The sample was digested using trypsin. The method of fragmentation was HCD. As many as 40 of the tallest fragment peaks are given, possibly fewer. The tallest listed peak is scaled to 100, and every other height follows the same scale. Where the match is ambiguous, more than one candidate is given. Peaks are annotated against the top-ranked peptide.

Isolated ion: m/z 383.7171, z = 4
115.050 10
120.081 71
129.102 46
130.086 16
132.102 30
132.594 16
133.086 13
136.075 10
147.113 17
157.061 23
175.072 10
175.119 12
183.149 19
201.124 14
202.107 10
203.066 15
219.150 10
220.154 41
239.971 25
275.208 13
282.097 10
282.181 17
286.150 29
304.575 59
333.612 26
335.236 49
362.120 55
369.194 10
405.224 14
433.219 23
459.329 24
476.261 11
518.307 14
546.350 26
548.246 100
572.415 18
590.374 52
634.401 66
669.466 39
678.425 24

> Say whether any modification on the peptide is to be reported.
No reportable modification.

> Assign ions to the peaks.
120.081 F immonium; 129.102 y1-H2O; 130.086 y1-NH3; 147.113 y1; 275.208 y2; 282.181 internal-PLA; 286.150 b2; 335.236 y6++; 405.224 a3; 433.219 b3; 459.329 y4; 548.246 b4; 572.415 y5; 669.466 y6

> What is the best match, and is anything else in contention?
REFDLSDPLALKK 0.99